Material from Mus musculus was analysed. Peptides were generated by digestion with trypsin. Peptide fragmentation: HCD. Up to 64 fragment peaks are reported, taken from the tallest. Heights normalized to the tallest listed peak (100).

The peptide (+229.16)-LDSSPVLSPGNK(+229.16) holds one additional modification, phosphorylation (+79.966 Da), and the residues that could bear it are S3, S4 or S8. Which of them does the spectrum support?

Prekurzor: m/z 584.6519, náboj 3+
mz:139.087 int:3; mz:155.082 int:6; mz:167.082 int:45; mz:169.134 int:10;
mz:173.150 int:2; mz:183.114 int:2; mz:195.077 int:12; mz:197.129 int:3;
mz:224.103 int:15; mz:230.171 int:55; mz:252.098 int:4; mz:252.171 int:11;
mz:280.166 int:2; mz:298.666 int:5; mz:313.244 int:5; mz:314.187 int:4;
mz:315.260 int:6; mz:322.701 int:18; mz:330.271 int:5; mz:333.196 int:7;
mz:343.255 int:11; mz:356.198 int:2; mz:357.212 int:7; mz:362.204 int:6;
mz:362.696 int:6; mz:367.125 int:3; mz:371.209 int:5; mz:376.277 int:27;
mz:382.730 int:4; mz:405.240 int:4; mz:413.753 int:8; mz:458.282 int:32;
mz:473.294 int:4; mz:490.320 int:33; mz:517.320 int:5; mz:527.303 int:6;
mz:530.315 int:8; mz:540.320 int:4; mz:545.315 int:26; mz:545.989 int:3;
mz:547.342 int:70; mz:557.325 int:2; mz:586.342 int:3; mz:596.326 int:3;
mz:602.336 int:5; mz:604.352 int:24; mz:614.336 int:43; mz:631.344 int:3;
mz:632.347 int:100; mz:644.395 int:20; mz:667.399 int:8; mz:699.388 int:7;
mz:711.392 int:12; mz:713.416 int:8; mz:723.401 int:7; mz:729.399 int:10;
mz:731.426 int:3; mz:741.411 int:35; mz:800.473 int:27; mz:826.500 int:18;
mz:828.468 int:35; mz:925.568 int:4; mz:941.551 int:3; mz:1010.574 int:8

With the modification on S8 there is a fit to b4 at 632.347, b5 at 729.399 and b6 at 828.468; with it on S4 there is not. When tested against b3 at 545.315, b4 at 632.347 and b6 at 828.468, the placement at S8 holds and the placement at S3 does not. The site is S8, that is, (+229.16)-LDSSPVLS(+79.97)PGNK(+229.16).

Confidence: secure, 99%
Peaks accounted for:
m/z 155.082: int. PG
m/z 169.134: int. PV-CO
m/z 197.129: int. PV
m/z 230.171: tag ion
m/z 314.187: y4-NH3(2+)
m/z 315.260: a1
m/z 322.701: y4(2+)
m/z 343.255: b1
m/z 357.212: y5-H3PO4(2+)
m/z 376.277: y1
m/z 413.753: y6-H3PO4(2+)
m/z 458.282: b2
m/z 473.294: y2-NH3
m/z 490.320: y2
m/z 517.320: a3
m/z 527.303: b3-H2O
m/z 530.315: y3-NH3
m/z 545.315: b3
m/z 547.342: y3
m/z 604.352: a4
m/z 614.336: b4-H2O
m/z 632.347: b4
m/z 644.395: y4
m/z 711.392: b5-H2O
m/z 713.416: y5-H3PO4
m/z 729.399: b5
m/z 800.473: a6
m/z 826.500: y6-H3PO4
m/z 828.468: b6
m/z 925.568: y7-H3PO4
m/z 941.551: b7
m/z 1010.574: b8-H3PO4